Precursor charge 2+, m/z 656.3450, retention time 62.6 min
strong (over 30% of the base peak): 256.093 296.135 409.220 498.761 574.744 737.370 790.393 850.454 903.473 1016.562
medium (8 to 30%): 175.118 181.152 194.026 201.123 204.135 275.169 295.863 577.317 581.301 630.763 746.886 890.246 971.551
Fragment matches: y2 (204.135); y3 (275.169); y9 (790.393); y10 (903.473); y11 (1016.562); y12++ (577.317); b3 (296.135); b4 (409.220)
Candidate peptides:
  SAHIIGNAMAAAGK [good]
Modified residues: none; Molecular formula: C55H94N18O17S; Intensity explained: 42%; Bonds covered: 6 of 13; Protein match: Ferredoxin oxidoreductase gamma subunit (forG2, O67231); Location: 19-32; Observed mass: 1310.675 Da; Specificity: one end was not made by the enzyme

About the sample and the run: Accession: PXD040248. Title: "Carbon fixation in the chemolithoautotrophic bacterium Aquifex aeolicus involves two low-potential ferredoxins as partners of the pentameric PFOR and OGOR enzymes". Biological source: Aquifex aeolicus. Shotgun proteomic profiling of the chemolithoautotrophic hyperthermophile Aquifex aeolicus grown on hydrogen, thiosulfate and CO2, to check which carbon fixation enzymes (reverse TCA cycle, putative Wood-Ljungdahl-like pathway) are produced. These two runs are duplicate total-protein extracts prepared with the S-Trap method; there is no experimental contrast. Conditions of this sample: strain: VF5; material: cells; medium: SME mineral medium with thiosulfate under H2/CO2; time: late exponential phase; extract: total protein extract (5% SDS), S-Trap digestion. Protease for the digest: trypsin. Spectra were recorded on Q Exactive using HCD fragmentation.